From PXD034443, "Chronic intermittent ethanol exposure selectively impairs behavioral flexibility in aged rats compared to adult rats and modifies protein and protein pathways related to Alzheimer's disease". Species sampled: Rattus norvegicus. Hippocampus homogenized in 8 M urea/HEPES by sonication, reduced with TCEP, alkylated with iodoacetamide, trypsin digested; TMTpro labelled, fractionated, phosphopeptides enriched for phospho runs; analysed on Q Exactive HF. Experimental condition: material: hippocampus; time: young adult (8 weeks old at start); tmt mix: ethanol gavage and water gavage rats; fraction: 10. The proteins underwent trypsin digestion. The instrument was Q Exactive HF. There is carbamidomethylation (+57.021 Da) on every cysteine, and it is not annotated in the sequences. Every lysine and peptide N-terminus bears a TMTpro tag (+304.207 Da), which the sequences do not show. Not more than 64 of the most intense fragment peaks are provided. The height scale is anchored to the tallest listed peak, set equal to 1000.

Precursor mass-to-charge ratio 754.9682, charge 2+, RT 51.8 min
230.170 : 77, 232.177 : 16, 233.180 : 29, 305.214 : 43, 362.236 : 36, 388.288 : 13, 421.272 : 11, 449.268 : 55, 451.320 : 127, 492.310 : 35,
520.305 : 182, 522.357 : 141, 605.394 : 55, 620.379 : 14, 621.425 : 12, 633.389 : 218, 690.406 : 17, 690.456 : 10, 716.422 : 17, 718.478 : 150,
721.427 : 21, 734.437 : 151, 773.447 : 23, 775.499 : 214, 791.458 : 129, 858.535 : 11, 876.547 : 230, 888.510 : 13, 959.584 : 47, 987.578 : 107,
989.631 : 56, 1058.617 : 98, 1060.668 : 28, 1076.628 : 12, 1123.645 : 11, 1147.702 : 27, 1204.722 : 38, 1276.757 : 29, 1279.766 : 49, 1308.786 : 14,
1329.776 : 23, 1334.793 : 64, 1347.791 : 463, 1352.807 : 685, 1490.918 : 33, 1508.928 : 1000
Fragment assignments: 451.320 -> y1 +K; 522.357 -> y2 +A; 621.425 -> y3 +V; 718.478 -> y4 +P; 775.499 -> y5 +G; 876.547 -> y6 +T; 989.631 -> y7 +I; 1060.668 -> y8 +A; 1147.702 -> y9 +S; 362.236 -> b1 +G; 449.268 -> b2 +S; 520.305 -> b3 +A; 633.389 -> b4 +I; 734.437 -> b5 +T; 791.458 -> b6 +G; 888.510 -> b7 +P; 987.578 -> b8 +V; 1058.617 -> b9 +A; 858.535 -> y6-H2O; 716.422 -> b5-H2O; 773.447 -> b6-H2O; 421.272 -> a2; 492.310 -> a3; 605.394 -> a4; 959.584 -> a8; 1508.928 -> precursor; 305.214 -> intact tag
Proposed peptide: GSAITGPVAK, probability 0.99
Mods: only the fixed ones; Molecular formula: C55[13C]14H119N13[15N]4O19; Theoretical neutral mass: 1507.9219 Da; Error: -0.1 ppm; Share of listed intensity explained: 67%; Bond coverage: 9 of 9; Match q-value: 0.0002; Precursor neutral mass: 1507.922 Da; Order not fixed by the main ion series: none